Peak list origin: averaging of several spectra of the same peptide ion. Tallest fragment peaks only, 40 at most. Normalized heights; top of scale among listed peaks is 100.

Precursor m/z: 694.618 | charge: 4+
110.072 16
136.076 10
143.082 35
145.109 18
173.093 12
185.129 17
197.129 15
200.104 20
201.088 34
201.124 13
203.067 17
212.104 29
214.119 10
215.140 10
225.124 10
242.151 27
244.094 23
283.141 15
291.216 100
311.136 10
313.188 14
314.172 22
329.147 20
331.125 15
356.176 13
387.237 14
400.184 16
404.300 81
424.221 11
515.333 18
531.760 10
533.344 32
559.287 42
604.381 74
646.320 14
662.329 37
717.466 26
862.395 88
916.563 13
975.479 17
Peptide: [+144.1021]-LEGDSTDLSDQIAELQAQIAELK[+144.1021] - 0.99
Share of listed intensity explained: 74%
Backbone bonds with an ion: 11 of 22
Annotation:
  145.109 whole tag
  173.093 internal AE-CO
  185.129 internal IA
  200.104 internal QA
  201.088 internal AE
  201.124 internal LS
  203.067 internal DS
  242.151 internal QI
  244.094 internal DQ
  291.216 y1
  313.188 internal QIA
  314.172 internal IAE
  331.125 internal SDQ
  387.237 b2
  404.300 y2
  515.333 y3-H2O
  533.344 y3
  559.287 b4
  604.381 y4
  646.320 b5
  717.466 y5
  862.395 b7
  916.563 y7
  975.479 b8

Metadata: organism=Plasmodium falciparum. Fragmentation used: HCD.